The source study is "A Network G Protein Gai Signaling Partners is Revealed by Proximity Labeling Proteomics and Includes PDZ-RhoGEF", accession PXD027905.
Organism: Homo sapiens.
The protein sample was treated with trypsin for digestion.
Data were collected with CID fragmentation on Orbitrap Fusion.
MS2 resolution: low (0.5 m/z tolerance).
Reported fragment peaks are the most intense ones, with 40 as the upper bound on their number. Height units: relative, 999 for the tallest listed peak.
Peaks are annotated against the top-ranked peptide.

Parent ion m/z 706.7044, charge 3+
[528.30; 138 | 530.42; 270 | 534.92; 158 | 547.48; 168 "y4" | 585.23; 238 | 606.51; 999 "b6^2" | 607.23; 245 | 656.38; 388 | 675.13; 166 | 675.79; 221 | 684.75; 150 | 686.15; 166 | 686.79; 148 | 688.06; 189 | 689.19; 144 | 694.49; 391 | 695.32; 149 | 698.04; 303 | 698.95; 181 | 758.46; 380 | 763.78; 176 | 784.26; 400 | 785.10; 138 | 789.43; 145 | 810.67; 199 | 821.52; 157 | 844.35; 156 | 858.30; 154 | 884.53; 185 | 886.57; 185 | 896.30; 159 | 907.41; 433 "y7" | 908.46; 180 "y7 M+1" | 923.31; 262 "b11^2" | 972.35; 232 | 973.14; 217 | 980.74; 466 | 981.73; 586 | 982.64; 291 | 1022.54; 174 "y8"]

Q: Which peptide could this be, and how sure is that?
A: [TMT6plex]-K[TMT6plex]EGHWDC[Carbamidomethyl]SIC[Carbamidomethyl]LVR [0.95]